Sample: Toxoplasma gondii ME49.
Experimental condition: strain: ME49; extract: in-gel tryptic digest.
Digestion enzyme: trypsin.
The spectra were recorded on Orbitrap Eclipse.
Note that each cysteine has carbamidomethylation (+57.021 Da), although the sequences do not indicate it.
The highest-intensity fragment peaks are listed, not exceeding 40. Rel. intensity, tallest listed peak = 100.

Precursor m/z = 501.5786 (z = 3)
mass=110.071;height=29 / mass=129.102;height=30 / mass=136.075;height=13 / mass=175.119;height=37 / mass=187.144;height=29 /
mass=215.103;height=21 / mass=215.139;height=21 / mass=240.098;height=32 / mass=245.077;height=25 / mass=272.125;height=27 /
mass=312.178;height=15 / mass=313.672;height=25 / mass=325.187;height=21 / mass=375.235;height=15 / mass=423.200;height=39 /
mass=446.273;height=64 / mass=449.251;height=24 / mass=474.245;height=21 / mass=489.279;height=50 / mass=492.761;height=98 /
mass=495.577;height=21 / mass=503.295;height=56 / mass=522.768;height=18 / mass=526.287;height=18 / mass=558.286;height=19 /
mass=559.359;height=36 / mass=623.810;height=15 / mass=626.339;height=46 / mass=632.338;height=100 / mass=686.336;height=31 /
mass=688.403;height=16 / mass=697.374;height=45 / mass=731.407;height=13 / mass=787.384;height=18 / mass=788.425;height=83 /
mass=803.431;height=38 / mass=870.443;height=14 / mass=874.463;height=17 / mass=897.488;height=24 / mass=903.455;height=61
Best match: QQMAM[Oxidation]SLAHSLNR (99%)
Modified residues: oxidation on M5
Elemental formula: C60H103N21O20S2
Matched intensity: 30%
Neutral mass: 1501.714 Da
Peak annotations: y4 (489.279) | y5 (626.339) | y6 (697.374) | y1 (175.119) | b2-NH3 (240.098) | H immonium (110.071) | y5++ (313.672) | y8++ (449.251) | y8 (897.488) | parent-H2O+++ (495.577) | y10++ (558.286) | y10-CH4SO++ (526.287) | y9++ (522.768) | y11++ (623.810)
Probably co-isolated: QADEIASLR [z=2] - y3 (375.235) | y4 (446.273) | y5 (559.359) | y6 (688.403) | y7 (803.431) | y8 (874.463)